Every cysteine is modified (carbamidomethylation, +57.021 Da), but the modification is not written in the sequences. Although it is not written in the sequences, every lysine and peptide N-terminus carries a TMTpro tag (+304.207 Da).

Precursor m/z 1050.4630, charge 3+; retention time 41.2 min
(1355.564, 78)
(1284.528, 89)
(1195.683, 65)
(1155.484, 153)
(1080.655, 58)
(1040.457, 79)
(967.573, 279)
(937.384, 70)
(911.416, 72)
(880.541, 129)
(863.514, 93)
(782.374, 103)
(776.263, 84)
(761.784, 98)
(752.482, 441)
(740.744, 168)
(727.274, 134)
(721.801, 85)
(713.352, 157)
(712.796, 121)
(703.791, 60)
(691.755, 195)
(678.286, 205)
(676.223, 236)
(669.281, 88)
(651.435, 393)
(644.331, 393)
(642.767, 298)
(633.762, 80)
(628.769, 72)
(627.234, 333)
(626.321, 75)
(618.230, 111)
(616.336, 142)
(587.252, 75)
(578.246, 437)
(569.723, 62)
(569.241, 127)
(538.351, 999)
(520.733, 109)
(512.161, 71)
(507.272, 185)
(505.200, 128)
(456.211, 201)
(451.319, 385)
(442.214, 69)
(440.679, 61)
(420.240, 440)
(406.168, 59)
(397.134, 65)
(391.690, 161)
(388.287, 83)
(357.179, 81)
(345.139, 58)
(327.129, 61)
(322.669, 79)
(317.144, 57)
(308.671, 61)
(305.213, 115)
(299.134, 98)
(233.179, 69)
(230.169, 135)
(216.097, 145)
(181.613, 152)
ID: DSHS(ph)S(ph)EEDEASSQTDLSQTISK, high, 99%
Modified residues: phosphorylation on S4 and phosphorylation on S5
Elemental formula: C109[13C]14H201N29[15N]4O58P2
Calculated monoisotopic mass: 3148.3620 Da
Bond coverage: 15 of 21
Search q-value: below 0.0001
Source protein: Torsin-1A-interacting protein 1 (TOR1AIP1, Q5JTV8)
Protein positions: 153-174
Organism: Homo sapiens
Order not shown by the fragments: S5-D8, S11-T14
Ions assigned:
- 451.319: y1 +K
- 538.351: y2 +S
- 651.435: y3 +I
- 752.482: y4 +T
- 880.541: y5 +Q
- 967.573: y6 +S
- 1080.655: y7 +L
- 1195.683: y8 +D
- 420.240: b1 +D
- 507.272: b2 +S
- 644.331: b3 +H
- 322.669: b3++
- 406.168: b4++ +S(ph)
- 676.223: b8++
- 740.744: b9++ +E
- 776.263: b10++ +A
- 863.514: y5-NH3
- 626.321: b3-H2O
- 713.352: b4-H3PO4
- 357.179: b4-H3PO4++
- 440.679: b5-H3PO4++
- 505.200: b6-H3PO4++
- 569.723: b7-H3PO4++
- 627.234: b8-H3PO4++
- 691.755: b9-H3PO4++
- 727.274: b10-H3PO4++
- 616.336: a3
- 216.097: internal-SQ
- 299.134: internal-SQT-H2O
- 317.144: internal-SQT
- 327.129: internal-QTD-H2O
- 345.139: internal-QTD
- 305.213: whole tag

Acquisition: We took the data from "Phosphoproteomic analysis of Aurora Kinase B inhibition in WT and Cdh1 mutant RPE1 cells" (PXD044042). Sampled organism(s): Homo sapiens. The sample: strain: RPE1; material: cells; tmt mix: wild type and Cdh1 mutant, barasertib and untreated. Digest: trypsin. For these measurements the instrument was Orbitrap Eclipse and fragmentation was done by HCD.